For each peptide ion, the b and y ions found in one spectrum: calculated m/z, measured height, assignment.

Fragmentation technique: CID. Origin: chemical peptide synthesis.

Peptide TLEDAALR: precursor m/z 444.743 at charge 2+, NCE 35
175.119	3	y(1)
215.139	30	b(2)
273.156	1	y(5)^2+
288.203	3	y(2)
337.677	2	y(6)^2+
344.182	7	b(3)
359.240	6	y(3)
394.219	2	y(7)^2+
430.277	5	y(4)
459.209	2	b(4)
530.246	3	b(5)
545.304	17	y(5)
601.283	2	b(6)
674.347	100	y(6)
714.367	1	b(7)
787.431	1	y(7)

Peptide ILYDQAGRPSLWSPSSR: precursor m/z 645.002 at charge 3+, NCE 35
223.622	1	y(4)^2+
227.175	5	b(2)
262.151	1	y(2)
267.138	1	y(5)^2+
349.183	1	y(3)
360.177	1	y(6)^2+
390.239	1	b(3)
416.719	1	y(7)^2+
446.236	6	y(4)
459.246	4	b(8)^2+
460.235	1	y(8)^2+
505.266	2	b(4)
507.772	1	b(9)^2+
508.762	9	y(9)^2+
533.268	7	y(5)
551.288	2	b(10)^2+
586.812	3	y(10)^2+
607.830	6	b(11)^2+
615.323	17	y(11)^2+
633.324	4	b(5)
650.841	2	y(12)^2+
700.870	6	b(12)^2+
704.361	3	b(6)
714.871	11	y(13)^2+
719.347	8	y(6)
744.386	5	b(13)^2+
761.383	1	b(7)
772.384	19	y(14)^2+
792.912	1	b(14)^2+
832.431	1	y(7)
836.428	1	b(15)^2+
853.916	100	y(15)^2+
910.458	7	y(16)^2+
917.484	5	b(8)
919.463	1	y(8)
1014.537	1	b(9)
1016.516	5	y(9)
1101.569	1	b(10)
1172.617	1	y(10)
1214.653	1	b(11)
1229.639	1	y(11)
1300.676	1	y(12)
1400.732	1	b(12)
1487.764	1	b(13)

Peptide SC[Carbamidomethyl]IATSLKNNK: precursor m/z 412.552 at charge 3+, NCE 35
131.081	1	y(2)^2+
147.113	1	y(1)
188.103	1	y(3)^2+
248.070	12	b(2)
252.150	1	y(4)^2+
261.156	1	y(2)
308.692	1	y(5)^2+
352.208	1	y(6)^2+
361.154	2	b(3)
375.199	1	y(3)
402.732	3	y(7)^2+
431.229	1	b(8)^2+
432.191	1	b(4)
438.251	25	y(8)^2+
488.250	1	b(9)^2+
494.793	100	y(9)^2+
503.294	1	y(4)
533.239	1	b(5)
545.271	1	b(10)^2+
574.808	6	y(10)^2+
616.378	1	y(5)
620.271	1	b(6)
703.410	1	y(6)
733.355	1	b(7)
804.457	1	y(7)
861.450	1	b(8)
875.495	1	y(8)
975.493	1	b(9)

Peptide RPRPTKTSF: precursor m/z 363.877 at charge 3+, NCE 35
166.086	79	y(1)
205.635	27	b(3)^2+
241.634	1	y(4)^2+
253.118	29	y(2)
254.161	12	b(2)
292.158	2	y(5)^2+
304.685	3	b(5)^2+
340.684	10	y(6)^2+
354.166	9	y(3)
368.732	23	b(6)^2+
410.262	100	b(3)
418.735	3	y(7)^2+
419.256	16	b(7)^2+
462.772	70	b(8)^2+
467.261	17	y(8)^2+
482.261	3	y(4)
507.315	18	b(4)
583.309	1	y(5)
608.363	1	b(5)
680.361	9	y(6)
836.462	1	y(7)
837.505	1	b(7)
933.515	1	y(8)

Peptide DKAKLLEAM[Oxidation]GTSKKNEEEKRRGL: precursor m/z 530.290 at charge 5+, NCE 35
148.425	1	b(4)^3+
158.087	1	b(3)^2+
173.116	1	y(3)^2+
186.120	1	b(5)^3+
189.123	1	y(2)
210.478	3	y(5)^3+
222.134	2	b(4)^2+
244.129	9	b(2)
251.166	11	y(4)^2+
253.493	2	y(6)^3+
278.676	3	b(5)^2+
296.507	4	y(7)^3+
315.166	6	b(3)
315.214	6	y(5)^2+
335.218	8	b(6)^2+
339.520	2	b(9)^3+
339.521	2	y(8)^3+
345.224	5	y(3)
358.527	1	b(10)^3+
379.735	25	y(6)^2+
392.209	3	b(11)^3+
420.234	13	y(10)^3+
421.220	24	b(12)^3+
435.258	36	b(8)^2+
443.261	13	b(4)
462.932	3	y(11)^3+
463.918	56	b(13)^3+
491.943	86	y(12)^3+
501.326	28	y(4)
506.617	13	b(14)^3+
525.625	1	y(13)^3+
537.287	6	b(10)^2+
556.345	20	b(5)
565.799	42	y(9)^2+
587.645	23	b(16)^3+
587.810	23	b(11)^2+
617.323	100	y(16)^3+
629.847	53	y(10)^2+
630.659	73	b(17)^3+
669.429	94	b(6)
673.674	70	b(18)^3+
693.894	12	y(11)^2+
695.374	17	b(13)^2+
698.032	21	y(18)^3+
716.372	7	b(19)^3+
735.727	24	y(19)^3+
737.410	26	y(12)^2+
758.463	4	y(6)
759.421	5	b(14)^2+
768.406	1	b(20)^3+
778.425	5	y(20)^3+
787.934	4	y(13)^2+
798.472	10	b(7)
802.104	1	y(21)^3+
816.443	23	b(15)^2+
816.445	23	y(14)^2+
820.439	1	b(21)^3+
839.446	1	b(22)^3+
869.509	6	b(8)
880.964	2	b(16)^2+
887.506	1	y(7)
889.963	5	y(15)^2+
925.481	5	y(16)^2+
945.485	1	b(17)^2+
990.002	2	y(17)^2+
1016.544	1	b(9)
1016.548	1	y(8)
1046.544	1	y(18)^2+
1073.566	1	b(10)
1130.591	1	y(9)
1152.105	1	b(20)^2+
1174.614	1	b(11)
1202.652	1	y(21)^2+
1261.646	1	b(12)
1386.781	1	y(11)
1389.741	1	b(13)

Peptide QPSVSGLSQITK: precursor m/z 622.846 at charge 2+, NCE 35
226.119	2	b(2)
248.160	13	y(2)
313.151	3	b(3)
345.213	6	y(6)^2+
361.245	14	y(3)
412.219	7	b(4)
417.240	4	y(8)^2+
466.774	3	y(9)^2+
489.303	8	y(4)
499.251	3	b(5)
510.290	14	y(10)^2+
556.273	1	b(6)
558.817	12	y(11)^2+
576.335	72	y(5)
669.357	15	b(7)
689.419	5	y(6)
746.441	60	y(7)
756.389	2	b(8)
833.473	100	y(8)
884.447	3	b(9)
932.541	3	y(9)
1019.573	8	y(10)
1098.579	3	b(11)
1116.626	1	y(11)

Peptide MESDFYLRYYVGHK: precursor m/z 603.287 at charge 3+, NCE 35
261.090	7	b(2)
284.172	1	y(2)
302.166	1	y(5)^2+
341.193	1	y(3)
348.122	1	b(3)
383.698	1	y(6)^2+
440.262	1	y(4)
461.748	1	y(7)^2+
463.149	1	b(4)
518.290	1	y(8)^2+
521.737	1	b(8)^2+
599.822	1	y(9)^2+
603.268	1	b(9)^2+
603.325	1	y(5)
610.218	1	b(5)
673.356	9	y(10)^2+
684.800	1	b(10)^2+
730.870	6	y(11)^2+
734.334	1	b(11)^2+
766.388	5	y(6)
774.386	100	y(12)^2+
831.375	5	b(13)^2+
838.907	39	y(13)^2+
886.365	1	b(7)
922.489	1	y(7)
1035.573	1	y(8)
1042.466	1	b(8)
1198.637	1	y(9)
1205.530	1	b(9)
1368.593	1	b(10)
1467.661	1	b(11)
1524.683	1	b(12)

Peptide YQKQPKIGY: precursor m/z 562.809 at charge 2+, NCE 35
182.081	10	y(1)
239.103	8	y(2)
289.171	1	y(5)^2+
292.129	56	b(2)
352.187	7	y(3)
353.200	3	y(6)^2+
387.219	3	b(6)^2+
417.248	35	y(7)^2+
420.224	14	b(3)
443.761	37	b(7)^2+
472.272	73	b(8)^2+
480.282	10	y(4)
481.277	21	y(8)^2+
548.283	67	b(4)
577.334	100	y(5)
645.336	2	b(5)
705.393	17	y(6)
773.430	10	b(6)
833.488	94	y(7)
886.515	9	b(7)
943.536	5	b(8)
961.547	2	y(8)

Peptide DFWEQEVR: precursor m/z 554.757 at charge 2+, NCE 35
175.119	13	y(1)
263.103	26	b(2)
266.148	1	y(4)^2+
274.187	15	y(2)
403.230	22	y(3)
423.709	100	y(6)^2+
449.182	28	b(3)
497.243	6	y(7)^2+
531.289	45	y(4)
578.225	16	b(4)
660.331	73	y(5)
706.283	7	b(5)
835.326	11	b(6)
846.410	96	y(6)
934.394	22	b(7)
993.479	1	y(7)